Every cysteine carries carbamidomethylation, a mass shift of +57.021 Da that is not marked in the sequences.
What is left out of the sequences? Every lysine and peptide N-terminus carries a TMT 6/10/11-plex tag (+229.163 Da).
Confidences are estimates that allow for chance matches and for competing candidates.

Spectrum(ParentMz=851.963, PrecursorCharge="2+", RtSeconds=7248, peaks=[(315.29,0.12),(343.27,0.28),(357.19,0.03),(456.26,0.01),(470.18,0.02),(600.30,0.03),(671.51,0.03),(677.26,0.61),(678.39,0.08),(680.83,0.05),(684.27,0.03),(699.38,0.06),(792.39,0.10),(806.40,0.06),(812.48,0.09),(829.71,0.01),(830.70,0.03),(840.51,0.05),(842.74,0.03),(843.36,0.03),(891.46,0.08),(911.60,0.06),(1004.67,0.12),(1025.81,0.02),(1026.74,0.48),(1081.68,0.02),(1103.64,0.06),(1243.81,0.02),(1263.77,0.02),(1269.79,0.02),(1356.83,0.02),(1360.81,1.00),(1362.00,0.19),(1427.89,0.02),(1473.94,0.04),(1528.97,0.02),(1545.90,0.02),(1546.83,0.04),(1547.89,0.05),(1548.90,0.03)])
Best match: LPCVLVDGCLATR (99%)
Modifications: only the fixed ones
Chemical formula: C70[13C]4H128N19[15N]O21S2
Monoisotopic mass: 1701.9109 Da
Bonds covered: 11 of 12
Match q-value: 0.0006
From protein: Adenylyl cyclase-associated protein (PAPYR_7821, A0ABQ8UH99)
Position in protein: 68-80
Taxon: Paratrimastix pyriformis
Observed mass: 1701.911 Da
Assigned peaks: 315.29 = a1 | 343.27 = b1 | 600.30 = b3 | 671.51 = a4 | 677.26 = y6 | 678.39 = y6 13C | 680.83 = y12^2 | 699.38 = b4 | 792.39 = y7 | 812.48 = b5 | 891.46 = y8 | 911.60 = b6 | 1004.67 = y9 | 1026.74 = b7 | 1103.64 = y10 | 1243.81 = b9 | 1263.77 = y11 | 1356.83 = b10 | 1360.81 = y12 | 1362.00 = y12 13C | 1427.89 = b11 | 1528.97 = b12

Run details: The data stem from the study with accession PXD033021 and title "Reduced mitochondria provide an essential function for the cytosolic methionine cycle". The sample originates from Paratrimastix pyriformis. Sample conditions: material: cells; tmt channels: differential centrifugation subcellular fractions (LOPIT). Enzyme used for proteolysis: trypsin. Peptides were fragmented with CID and the spectra were recorded on Orbitrap Fusion. Fragment tolerance: 0.5 m/z.